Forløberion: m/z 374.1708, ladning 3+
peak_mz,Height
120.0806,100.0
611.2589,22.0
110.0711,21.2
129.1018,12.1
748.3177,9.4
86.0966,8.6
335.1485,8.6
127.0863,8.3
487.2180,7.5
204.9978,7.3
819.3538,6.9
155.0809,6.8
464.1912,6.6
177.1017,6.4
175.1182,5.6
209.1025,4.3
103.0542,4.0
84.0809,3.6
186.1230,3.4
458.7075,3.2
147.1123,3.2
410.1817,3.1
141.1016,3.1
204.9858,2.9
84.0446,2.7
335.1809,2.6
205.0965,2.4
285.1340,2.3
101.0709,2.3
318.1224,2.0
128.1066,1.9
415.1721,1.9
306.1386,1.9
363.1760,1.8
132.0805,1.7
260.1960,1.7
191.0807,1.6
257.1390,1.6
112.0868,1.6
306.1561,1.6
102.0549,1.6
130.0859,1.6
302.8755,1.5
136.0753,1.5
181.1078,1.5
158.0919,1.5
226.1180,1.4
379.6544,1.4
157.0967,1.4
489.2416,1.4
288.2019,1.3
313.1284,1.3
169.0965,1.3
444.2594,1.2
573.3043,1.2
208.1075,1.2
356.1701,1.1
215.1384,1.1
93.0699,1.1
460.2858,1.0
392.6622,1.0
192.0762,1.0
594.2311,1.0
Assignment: FGPAHFEC(cam)R
ID confidence: almost certain, 99%
Bond coverage: 8 of 8 | Protein match: Titin (Ttn, A2ASS6) | Protein positions: 1723-1731 | Observed mass: 1119.491 Da | Residues the ladder does not order: none
Fragment assignments: 84.0446 (immonium E-H2O), 102.0549 (immonium E), 110.0711 (immonium H), 112.0868 (immonium R-NH3), 120.0806 (immonium F), 127.0863 (int GP-CO), 141.1016 (int PA-CO), 155.0809 (int GP), 158.0919 (y1-NH3), 169.0965 (int PA), 175.1182 (y1), 177.1017 (a2), 181.1078 (int AH-CO), 205.0965 (b2), 209.1025 (int AH), 226.1180 (int GPA), 257.1390 (int HF-CO), 285.1340 (int HF), 306.1386 (y7+++), 306.1561 (int PAH), 318.1224 (y2-NH3), 335.1485 (y2), 356.1701 (int AHF), 363.1760 (int GPAH), 410.1817 (y6++), 458.7075 (y7++), 464.1912 (y3), 487.2180 (y8++), 594.2311 (y4-NH3), 611.2589 (y4), 748.3177 (y5), 819.3538 (y6)

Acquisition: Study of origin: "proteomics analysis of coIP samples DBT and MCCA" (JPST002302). Sample organism: Mus musculus. Sample details: genotype: wild type; treatment: IgG control pull-down. Digestion: trypsin. These are HCD spectra acquired on Q Exactive.